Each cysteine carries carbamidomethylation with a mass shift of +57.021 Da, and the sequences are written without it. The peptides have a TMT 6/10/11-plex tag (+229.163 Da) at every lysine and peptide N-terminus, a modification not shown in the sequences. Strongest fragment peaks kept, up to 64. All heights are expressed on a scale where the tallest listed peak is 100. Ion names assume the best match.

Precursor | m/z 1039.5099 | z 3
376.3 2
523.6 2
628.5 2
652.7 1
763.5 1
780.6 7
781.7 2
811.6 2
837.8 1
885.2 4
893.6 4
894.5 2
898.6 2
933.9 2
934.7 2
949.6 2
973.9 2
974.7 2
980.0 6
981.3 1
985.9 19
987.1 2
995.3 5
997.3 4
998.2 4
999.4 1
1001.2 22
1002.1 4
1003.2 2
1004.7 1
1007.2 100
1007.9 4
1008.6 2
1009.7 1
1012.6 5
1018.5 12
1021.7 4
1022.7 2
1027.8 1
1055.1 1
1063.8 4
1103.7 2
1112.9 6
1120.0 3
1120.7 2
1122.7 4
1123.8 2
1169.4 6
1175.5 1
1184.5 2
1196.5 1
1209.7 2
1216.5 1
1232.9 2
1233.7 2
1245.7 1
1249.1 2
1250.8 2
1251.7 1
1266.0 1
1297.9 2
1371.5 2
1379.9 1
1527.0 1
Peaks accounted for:
1007.2: prec-H3PO4+++
780.6: y4
1169.4: b18++
995.3: y14-H2O++
1012.6: b8-H3PO4
1063.8: b17-H3PO4++
885.2: b14-H3PO4++
1021.7: y6
1122.7: y7
893.6: y5
1120.0: b18-H3PO4++
1250.8: y8
1297.9: b20++
376.3: y1
1249.1: b20-H3PO4++
811.6: b6-H3PO4
781.7: y4 13C
1022.7: y6 13C
628.5: b3
1123.8: y7 13C
894.5: y5 13C
898.6: b7-H3PO4
1251.7: y8 13C
Proposed sequence: RIEGGS[Phospho]SNVFSM[Oxidation]FEQTQIQEFK - 0.40; else RIEGGSS[Phospho]NVFSM[Oxidation]FEQTQIQEFK - 0.40; else RIEGGSSNVFS[Phospho]M[Oxidation]FEQTQIQEFK - 0.10
Same sequence; the site is what is uncertain.
Precursor neutral mass: 3115.508 Da

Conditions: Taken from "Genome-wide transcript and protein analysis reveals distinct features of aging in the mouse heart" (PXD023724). Sample species: Mus musculus. Sample conditions: strain: Diversity Outbred; material: heart; mixed in run: 10 mice of ages 6, 12 and 18 months, both sexes. Proteolysis: trypsin. Data were collected with CID fragmentation on Orbitrap Fusion. Fragment m/z values are accurate only to about 0.5.